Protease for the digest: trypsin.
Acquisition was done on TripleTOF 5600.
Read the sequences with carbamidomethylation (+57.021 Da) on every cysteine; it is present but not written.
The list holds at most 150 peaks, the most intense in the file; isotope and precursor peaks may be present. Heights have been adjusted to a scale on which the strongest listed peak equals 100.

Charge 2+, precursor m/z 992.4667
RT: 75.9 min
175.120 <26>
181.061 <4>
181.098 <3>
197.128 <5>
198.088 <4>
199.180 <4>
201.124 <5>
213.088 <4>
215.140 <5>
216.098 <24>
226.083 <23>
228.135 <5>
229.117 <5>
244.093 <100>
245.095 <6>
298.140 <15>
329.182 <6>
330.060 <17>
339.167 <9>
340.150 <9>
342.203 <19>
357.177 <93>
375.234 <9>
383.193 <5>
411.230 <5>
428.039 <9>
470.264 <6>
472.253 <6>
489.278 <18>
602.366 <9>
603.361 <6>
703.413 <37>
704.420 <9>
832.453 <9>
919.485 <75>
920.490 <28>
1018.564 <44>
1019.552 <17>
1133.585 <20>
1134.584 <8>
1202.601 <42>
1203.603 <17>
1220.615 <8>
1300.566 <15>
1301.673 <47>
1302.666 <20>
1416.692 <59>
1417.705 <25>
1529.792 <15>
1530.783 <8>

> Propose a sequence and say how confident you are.
1. NELLDVS(ph)DVSETINSIR - almost certain

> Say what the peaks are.
m/z 175.120: y1
m/z 375.234: y3
m/z 489.278: y4
m/z 602.366: y5
m/z 703.413: y6
m/z 832.453: y7
m/z 919.485: y8
m/z 1018.564: y9
m/z 1133.585: y10
m/z 1300.566: y11
m/z 244.093: b2
m/z 357.177: b3
m/z 470.264: b4
m/z 472.253: y4-NH3
m/z 1202.601: y11-H3PO4
m/z 1301.673: y12-H3PO4
m/z 1416.692: y13-H3PO4
m/z 1529.792: y14-H3PO4
m/z 226.083: b2-H2O
m/z 339.167: b3-H2O
m/z 340.150: b3-NH3
m/z 216.098: a2
m/z 329.182: a3
m/z 197.128: internal TI-H2O
m/z 201.124: internal SI
m/z 215.140: internal TI
m/z 228.135: internal IN
m/z 229.117: internal LD
m/z 342.203: internal LLD
m/z 245.095: b2 iso1
m/z 704.420: y6 iso1
m/z 920.490: y8 iso1
m/z 1134.584: y10 iso1
m/z 1203.603: y11-H3PO4 iso1
m/z 1302.666: y12-H3PO4 iso1
m/z 1417.705: y13-H3PO4 iso1
m/z 1530.783: y14-H3PO4 iso1

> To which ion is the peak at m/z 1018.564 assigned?
The signal at m/z 1018.564 is annotated y9: the last 9 residues (VSETINSIR), charge 1+.

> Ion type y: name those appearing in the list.
y1, y3, y4, y5, y6, y7, y8, y9, y10 and y11.

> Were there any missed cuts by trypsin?
None present.

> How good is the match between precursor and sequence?
With a calculated m/z of 992.4672, the error comes to -0.5 ppm.